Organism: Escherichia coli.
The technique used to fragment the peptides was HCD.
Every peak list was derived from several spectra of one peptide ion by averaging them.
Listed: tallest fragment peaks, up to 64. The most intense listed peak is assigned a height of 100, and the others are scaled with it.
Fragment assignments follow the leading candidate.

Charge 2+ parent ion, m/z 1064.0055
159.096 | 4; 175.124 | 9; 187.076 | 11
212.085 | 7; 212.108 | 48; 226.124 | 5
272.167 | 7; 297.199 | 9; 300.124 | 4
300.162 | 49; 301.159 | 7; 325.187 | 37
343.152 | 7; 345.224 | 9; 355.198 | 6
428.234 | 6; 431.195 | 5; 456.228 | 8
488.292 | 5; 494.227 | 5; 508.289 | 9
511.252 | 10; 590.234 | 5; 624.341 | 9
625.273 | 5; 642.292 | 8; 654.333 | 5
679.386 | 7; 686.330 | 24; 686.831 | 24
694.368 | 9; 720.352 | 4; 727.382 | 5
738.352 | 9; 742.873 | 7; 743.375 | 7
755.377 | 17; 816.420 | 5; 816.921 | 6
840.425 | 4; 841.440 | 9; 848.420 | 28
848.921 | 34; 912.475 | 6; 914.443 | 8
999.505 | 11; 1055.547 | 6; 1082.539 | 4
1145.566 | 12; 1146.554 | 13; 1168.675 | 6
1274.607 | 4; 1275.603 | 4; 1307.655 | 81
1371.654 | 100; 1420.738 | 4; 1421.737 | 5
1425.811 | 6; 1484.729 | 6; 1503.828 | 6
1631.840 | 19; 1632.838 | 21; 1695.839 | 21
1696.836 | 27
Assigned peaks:
1371.65  y11
1307.66  y11-CH4SO
300.16  b3
848.92  y14(2+)
1696.84  y14
686.83  y11(2+)+i
686.33  y11(2+)
1632.84  y14-CH4SO
1146.55  y9
999.51  y8
187.08  b2
738.35  b7-H2O
508.29  y4
175.12  y1
694.37  y5
841.44  y6
345.22  y3
914.44  y15(2+)
272.17  a3
743.38  y12(2+)+i
742.87  y12(2+)
1484.73  y12
816.92  y14-CH4SO(2+)
912.48  y7
431.20  b4
625.27  b6-H2O
654.33  y11-CH4SO(2+)
1421.74  y12-CH4SO+i
1275.60  y10+i
1420.74  y12-CH4SO
1082.54  y9-CH4SO
1274.61  y10
Proposed sequence: GEIMPN(deam)IPQM(ox)SAFWYAVR, probability 99%
Elemental formula: C97H143N23O27S2
Calculated monoisotopic mass: 2125.9965 Da
Matched intensity: 61%
Backbone bonds with an ion: 14 of 17
Residues the ladder does not order: G1-E2, P5-N6, A16-V17